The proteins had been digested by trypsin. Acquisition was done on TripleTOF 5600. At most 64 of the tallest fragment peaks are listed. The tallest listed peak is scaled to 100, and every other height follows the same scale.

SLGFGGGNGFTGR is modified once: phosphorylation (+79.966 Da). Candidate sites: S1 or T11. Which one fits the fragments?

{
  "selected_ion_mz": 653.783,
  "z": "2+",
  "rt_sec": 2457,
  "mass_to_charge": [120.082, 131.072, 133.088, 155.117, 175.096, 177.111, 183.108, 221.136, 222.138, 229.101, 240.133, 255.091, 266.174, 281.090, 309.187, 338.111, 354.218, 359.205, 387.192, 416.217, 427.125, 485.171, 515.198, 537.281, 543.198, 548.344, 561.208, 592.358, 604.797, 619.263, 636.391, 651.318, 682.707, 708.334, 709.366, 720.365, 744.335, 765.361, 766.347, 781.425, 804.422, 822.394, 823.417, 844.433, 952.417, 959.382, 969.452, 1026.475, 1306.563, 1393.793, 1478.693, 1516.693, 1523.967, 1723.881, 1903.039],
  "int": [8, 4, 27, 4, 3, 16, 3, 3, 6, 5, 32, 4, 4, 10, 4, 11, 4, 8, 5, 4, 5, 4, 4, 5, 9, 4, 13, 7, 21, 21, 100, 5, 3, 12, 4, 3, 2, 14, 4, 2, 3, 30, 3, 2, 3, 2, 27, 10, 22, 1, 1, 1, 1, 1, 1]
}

S1, not T11, is consistent with y8 at 765.361, y9 at 822.394 and y10 at 969.452. It is on S1, making the peptide S[Phospho]LGFGGGNGFTGR.

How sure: near certain
Fragment matches: y5 (537.281), y6 (651.318), y7 (708.334), y8 (765.361), y9 (822.394), y10 (969.452), y11 (1026.475), b2 (281.090), b3 (338.111), b4 (485.171), y10-NH3 (952.417), b3-H3PO4 (240.133), parent-H3PO4^2 (604.797), parent (1306.563), imm F (120.082)